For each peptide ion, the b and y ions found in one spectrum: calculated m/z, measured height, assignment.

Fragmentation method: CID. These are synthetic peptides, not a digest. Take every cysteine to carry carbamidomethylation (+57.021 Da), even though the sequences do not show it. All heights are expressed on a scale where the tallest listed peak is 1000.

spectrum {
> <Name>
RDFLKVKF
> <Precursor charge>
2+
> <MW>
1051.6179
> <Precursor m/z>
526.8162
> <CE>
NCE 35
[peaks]
166.086 <33> y1
261.176 <1> y4(2+)
272.135 <15> b2
294.181 <57> y2
380.229 <28> b6(2+)
391.252 <1> y6(2+)
393.250 <24> y3
419.204 <4> b3
444.277 <1000> b7(2+)
521.345 <4> y4
532.288 <15> b4
634.429 <1> y5
660.383 <110> b5
759.451 <170> b6
781.497 <9> y6
887.546 <13> b7
896.524 <3> y7
}

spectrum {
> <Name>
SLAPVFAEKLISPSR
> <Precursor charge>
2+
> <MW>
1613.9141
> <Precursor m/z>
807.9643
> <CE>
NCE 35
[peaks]
262.151 <5> y2
272.160 <14> b3
359.204 <47> y3
369.213 <6> b4
446.236 <175> y4
468.282 <15> b5
472.266 <5> b9(2+)
559.320 <99> y5
574.327 <72> y10(2+)
585.350 <6> b11(2+)
615.350 <32> b6
623.861 <10> y11(2+)
628.866 <9> b12(2+)
672.388 <1000> y12(2+)
672.404 <1000> y6
677.392 <37> b13(2+)
686.387 <32> b7
707.906 <330> y13(2+)
764.448 <49> y14(2+)
800.499 <97> y7
815.430 <11> b8
929.541 <91> y8
943.525 <23> b9
1000.579 <205> y9
1056.609 <70> b10
1147.647 <137> y10
1169.693 <123> b11
1246.715 <32> y11
1256.725 <42> b12
1343.768 <116> y12
1353.778 <2> b13
1414.805 <12> y13
1440.810 <14> b14
}

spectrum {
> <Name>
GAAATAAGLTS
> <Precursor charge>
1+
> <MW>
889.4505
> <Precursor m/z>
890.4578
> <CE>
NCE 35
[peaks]
271.140 <3> b4
372.188 <12> b5
377.203 <2> y4
443.225 <46> b6
448.240 <26> y5
514.262 <118> b7
519.277 <51> y6
571.283 <108> b8
620.325 <63> y7
684.367 <855> b9
691.362 <38> y8
762.399 <25> y9
785.415 <1000> b10
}

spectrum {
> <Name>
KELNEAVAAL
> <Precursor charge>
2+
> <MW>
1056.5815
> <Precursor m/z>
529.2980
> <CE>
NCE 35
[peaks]
203.139 <86> y2
258.145 <1> b2
274.176 <84> y3
343.179 <3> b6(2+)
371.229 <24> b3
373.245 <34> y4
392.714 <15> b7(2+)
428.232 <243> b8(2+)
444.282 <25> y5
463.751 <1000> b9(2+)
485.272 <42> b4
573.324 <11> y6
614.314 <27> b5
685.352 <46> b6
687.367 <10> y7
784.420 <284> b7
800.451 <6> y8
855.457 <263> b8
926.494 <215> b9
929.494 <4> y9
}

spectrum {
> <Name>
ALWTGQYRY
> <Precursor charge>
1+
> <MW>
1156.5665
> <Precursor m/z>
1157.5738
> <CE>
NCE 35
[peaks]
338.182 <28> y2
371.208 <46> b3
472.255 <100> b4
501.246 <78> y3
529.277 <49> b5
629.304 <119> y4
657.336 <127> b6
686.326 <203> y5
787.373 <132> y6
820.399 <189> b7
973.453 <163> y7
976.500 <1000> b8
1086.537 <45> y8
}

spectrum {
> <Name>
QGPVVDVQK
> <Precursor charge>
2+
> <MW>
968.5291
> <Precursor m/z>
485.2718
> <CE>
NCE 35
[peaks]
147.113 <50> y1
186.087 <59> b2
245.137 <1> y4(2+)
275.171 <77> y2
283.140 <6> b3
344.205 <7> y6(2+)
374.240 <206> y3
382.208 <26> b4
392.732 <407> y7(2+)
421.243 <51> y8(2+)
481.277 <2> b5
489.267 <149> y4
588.335 <1000> y5
596.304 <59> b6
687.404 <38> y6
695.372 <15> b7
784.456 <241> y7
823.431 <38> b8
841.478 <30> y8
}

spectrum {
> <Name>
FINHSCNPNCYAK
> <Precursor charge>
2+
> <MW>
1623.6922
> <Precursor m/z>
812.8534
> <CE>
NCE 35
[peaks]
261.160 <16> b2
375.203 <70> b3
381.213 <151> y3
437.187 <33> b7(2+)
512.262 <192> b4
541.244 <179> y4
557.226 <126> y9(2+)
599.294 <287> b5
622.750 <85> b10(2+)
625.756 <232> y10(2+)
655.287 <56> y5
682.777 <1000> y11(2+)
704.282 <205> b11(2+)
739.319 <90> y12(2+)
739.801 <90> b12(2+)
752.340 <617> y6
759.324 <454> b6
866.383 <216> y7
873.367 <344> b7
1026.413 <600> y8
1084.463 <115> b9
1113.445 <942> y9
1244.494 <154> b10
1250.504 <178> y10
1364.547 <120> y11
1407.557 <128> b11
1478.594 <139> b12
}

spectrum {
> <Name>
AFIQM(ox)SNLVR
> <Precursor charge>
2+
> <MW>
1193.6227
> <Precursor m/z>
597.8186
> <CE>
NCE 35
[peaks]
175.119 <50> y1
219.113 <149> b2
274.187 <167> y2
332.197 <108> b3
368.195 <3> y6(2+)
387.271 <95> y3
432.224 <251> y7(2+)
460.255 <50> b4
488.766 <1000> y8(2+)
501.314 <96> y4
562.300 <80> y9(2+)
588.346 <425> y5
607.291 <56> b5
694.323 <37> b6
735.382 <496> y6
808.366 <41> b7
863.440 <601> y7
921.450 <120> b8
976.524 <180> y8
1020.518 <185> b9
}

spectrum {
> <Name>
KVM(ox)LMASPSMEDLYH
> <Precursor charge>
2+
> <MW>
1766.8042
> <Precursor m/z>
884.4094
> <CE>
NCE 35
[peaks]
319.140 <150> y2
375.206 <58> b3
389.204 <19> b7(2+)
432.224 <124> y3
437.730 <11> b8(2+)
481.246 <45> b9(2+)
488.290 <121> b4
496.213 <23> y8(2+)
539.729 <74> y9(2+)
547.251 <103> y4
575.248 <19> y10(2+)
611.287 <94> b11(2+)
619.331 <244> b5
668.801 <79> b12(2+)
676.294 <211> y5
690.368 <321> b6
697.310 <56> y12(2+)
725.343 <306> b13(2+)
777.400 <449> b7
806.875 <858> b14(2+)
807.334 <858> y6
820.362 <701> y14(2+)
874.453 <46> b8
894.366 <51> y7
961.485 <48> b9
991.419 <1000> y8
1078.451 <744> y9
1092.525 <61> b10
1149.488 <702> y10
1221.568 <135> b11
1280.529 <330> y11
1336.595 <184> b12
1393.613 <187> y12
1449.679 <381> b13
1540.648 <62> y13
1612.742 <879> b14
1639.716 <50> y14
}

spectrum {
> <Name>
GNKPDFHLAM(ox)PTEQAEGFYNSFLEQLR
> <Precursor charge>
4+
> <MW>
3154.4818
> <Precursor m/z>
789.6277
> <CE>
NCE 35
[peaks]
288.203 <80> y2
300.167 <11> b3
330.161 <10> b6(2+)
397.219 <14> b4
403.232 <112> y6(2+)
408.866 <11> b11(3+)
416.262 <232> y3
446.748 <72> y7(2+)
455.233 <40> b8(2+)
485.563 <33> b13(3+)
512.246 <79> b5
528.249 <183> b14(3+)
545.304 <675> y4
551.928 <156> b15(3+)
564.269 <141> b10(2+)
585.301 <181> y9(2+)
612.795 <110> b11(2+)
658.388 <812> y5
659.315 <377> b6
662.972 <522> b18(3+)
663.319 <522> b12(2+)
687.346 <93> y11(2+)
727.840 <111> b13(2+)
751.867 <112> y12(2+)
805.457 <471> y6
827.388 <386> b15(2+)
891.909 <77> b16(2+)
892.489 <519> y7
909.458 <33> b8
915.936 <24> y15(2+)
920.420 <234> b17(2+)
920.431 <234> y23(3+)
952.781 <21> y24(3+)
956.769 <97> b25(3+)
966.460 <48> y16(2+)
980.495 <77> b9
993.954 <336> b18(2+)
994.464 <1000> b26(3+)
995.480 <585> y25(3+)
1006.532 <380> y8
1014.987 <48> y17(2+)
1033.494 <71> y26(3+)
1075.486 <332> b19(2+)
1127.530 <73> b10
1169.595 <291> y9
1176.024 <93> b21(2+)
1180.565 <7> y20(2+)
1224.583 <8> b11
1316.663 <31> y10
1373.685 <37> y11
1502.727 <21> y12
}

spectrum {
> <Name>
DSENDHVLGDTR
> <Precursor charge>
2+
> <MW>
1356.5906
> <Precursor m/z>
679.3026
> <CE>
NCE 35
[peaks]
203.066 <1> b2
276.167 <875> y2
332.109 <9> b3
349.622 <5> b6(2+)
391.194 <17> y3
399.157 <17> b7(2+)
399.217 <17> y7(2+)
446.152 <8> b4
448.215 <149> y4
456.730 <9> y8(2+)
484.209 <1> b9(2+)
513.752 <87> y9(2+)
541.723 <4> b10(2+)
561.179 <311> b5
561.299 <311> y5
578.273 <50> y10(2+)
592.247 <4> b11(2+)
621.789 <382> y11(2+)
660.367 <131> y6
698.238 <105> b6
797.306 <372> b7
797.426 <372> y7
910.390 <197> b8
912.453 <49> y8
967.412 <90> b9
1026.496 <23> y9
1082.438 <1000> b10
1155.539 <2> y10
1183.486 <16> b11
}

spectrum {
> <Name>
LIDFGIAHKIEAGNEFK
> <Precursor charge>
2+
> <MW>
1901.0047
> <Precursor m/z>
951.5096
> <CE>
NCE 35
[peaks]
294.181 <43> y2
342.202 <231> b3
423.224 <87> y3
434.240 <46> b8(2+)
454.230 <51> y8(2+)
489.271 <36> b4
498.287 <167> b9(2+)
518.277 <154> y9(2+)
537.267 <75> y4
546.292 <141> b5
594.288 <153> y5
619.351 <83> b11(2+)
622.325 <60> y11(2+)
659.376 <153> b6
665.325 <376> y6
683.380 <118> b13(2+)
707.378 <149> y13(2+)
730.413 <721> b7
740.401 <214> b14(2+)
780.912 <798> y14(2+)
794.368 <219> y7
838.426 <378> y15(2+)
867.472 <168> b8
878.457 <316> b16(2+)
894.968 <728> y16(2+)
907.452 <734> y8
995.567 <160> b9
1035.547 <323> y9
1108.651 <156> b10
1172.606 <1000> y10
1237.694 <352> b11
1243.643 <408> y11
1308.731 <116> b12
1356.727 <34> y12
1365.753 <155> b13
1413.749 <188> y13
1479.795 <98> b14
1560.817 <611> y14
1608.838 <77> b15
1675.844 <19> y15
1755.906 <96> b16
}

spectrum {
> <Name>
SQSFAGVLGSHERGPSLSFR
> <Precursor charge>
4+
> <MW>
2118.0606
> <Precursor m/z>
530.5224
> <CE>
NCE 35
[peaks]
175.119 <18> y1
205.113 <1> y3(2+)
216.098 <345> b2
303.130 <43> b3
305.171 <3> y5(2+)
307.175 <1> y8(3+)
322.187 <2> y2
350.189 <2> y9(3+)
353.698 <3> y6(2+)
382.208 <3> y7(2+)
395.876 <23> y10(3+)
409.219 <5> y3
424.886 <25> y11(3+)
450.198 <13> b4
460.259 <25> y8(2+)
514.611 <384> y14(3+)
522.303 <1000> y4
524.780 <6> y9(2+)
533.262 <1> b16(3+)
533.618 <45> y15(3+)
536.265 <1> b11(2+)
578.257 <7> b6
593.310 <44> y10(2+)
600.786 <20> b12(2+)
665.337 <264> y12(2+)
677.325 <17> b7
706.388 <6> y6
707.347 <4> b14(2+)
721.879 <190> y13(2+)
763.410 <8> y7
771.413 <18> y14(2+)
790.409 <3> b8
799.924 <95> y15(2+)
835.442 <73> y16(2+)
847.431 <1> b9
855.932 <1> b17(2+)
899.448 <1> b18(2+)
908.976 <2> y17(2+)
919.511 <1> y8
934.463 <1> b10
952.492 <1> y18(2+)
1016.522 <1> y19(2+)
1048.553 <1> y9
1071.522 <1> b11
}

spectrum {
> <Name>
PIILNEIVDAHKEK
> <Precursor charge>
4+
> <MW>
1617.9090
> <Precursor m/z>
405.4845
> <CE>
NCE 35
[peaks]
147.113 <4> y1
181.108 <2> y4(3+)
211.144 <9> b2
243.129 <2> y6(3+)
271.158 <2> y4(2+)
276.152 <57> y7(3+)
276.155 <57> y2
306.677 <92> y5(2+)
313.847 <90> y8(3+)
324.228 <56> b3
356.861 <32> y9(3+)
364.190 <84> y6(2+)
394.875 <30> y10(3+)
413.725 <1000> y7(2+)
432.570 <1> y11(3+)
437.312 <67> b4
448.594 <3> b12(3+)
470.265 <386> y12(3+)
470.267 <386> y8(2+)
491.608 <4> b13(3+)
534.788 <113> y9(2+)
541.309 <7> y4
551.355 <82> b5
591.809 <8> y10(2+)
608.340 <4> b11(2+)
612.346 <9> y5
680.398 <204> b6
727.373 <6> y6
793.482 <8> b7
}